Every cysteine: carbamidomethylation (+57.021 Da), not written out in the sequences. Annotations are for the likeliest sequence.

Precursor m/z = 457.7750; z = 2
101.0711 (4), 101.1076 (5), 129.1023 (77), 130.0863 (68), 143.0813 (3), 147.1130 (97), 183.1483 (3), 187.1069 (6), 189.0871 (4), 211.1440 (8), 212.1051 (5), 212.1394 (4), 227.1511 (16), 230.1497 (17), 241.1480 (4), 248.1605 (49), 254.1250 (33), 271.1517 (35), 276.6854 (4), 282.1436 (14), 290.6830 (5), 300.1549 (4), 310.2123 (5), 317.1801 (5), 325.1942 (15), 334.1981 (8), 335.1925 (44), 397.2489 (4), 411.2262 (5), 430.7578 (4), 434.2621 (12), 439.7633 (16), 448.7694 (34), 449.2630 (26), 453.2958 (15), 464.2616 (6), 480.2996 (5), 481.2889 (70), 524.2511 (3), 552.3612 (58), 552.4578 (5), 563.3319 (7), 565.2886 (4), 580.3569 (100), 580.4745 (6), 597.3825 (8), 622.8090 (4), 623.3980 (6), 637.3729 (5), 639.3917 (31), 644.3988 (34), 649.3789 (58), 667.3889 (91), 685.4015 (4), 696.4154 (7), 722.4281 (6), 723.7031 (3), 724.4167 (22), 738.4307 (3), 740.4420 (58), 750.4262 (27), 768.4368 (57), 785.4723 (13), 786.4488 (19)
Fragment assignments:
K immonium: 101.1076
y1-H2O: 129.1023
y1-NH3: 130.0863
y1: 147.1130
int(PI-CO): 183.1483
int(VS): 187.1069
int(ST): 189.0871
int(PI): 211.1440
y2-H2O: 230.1497
b4^2: 241.1480
y2: 248.1605
b2-NH3: 254.1250
b2: 271.1517
b5^2: 290.6830
int(PIV): 310.2123
y3-H2O: 317.1801
b6-H2O^2: 325.1942
b6^2: 334.1981
y3: 335.1925
y4: 434.2621
precursor-H2O^2: 448.7694
precursor-NH3^2: 449.2630
a4: 453.2958
b4-NH3: 464.2616
b4: 481.2889
a5: 552.3612
b5-NH3: 563.3319
b5: 580.3569
a6: 639.3917
y6: 644.3988
b6-H2O: 649.3789
b6: 667.3889
a7: 740.4420
b7-H2O: 750.4262
b7: 768.4368
Best match: NRPIVSTK
Reliability: 0.99
Competing matches: -
Error: +1.0 ppm
Bonds covered: 5 of 7
Taxon: Saccharomyces cerevisiae

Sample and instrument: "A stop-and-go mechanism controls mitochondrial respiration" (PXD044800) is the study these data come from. The sample is from Saccharomyces cerevisiae. The proteins had been digested by trypsin. What were the spectra measured on? Orbitrap Exploris 480.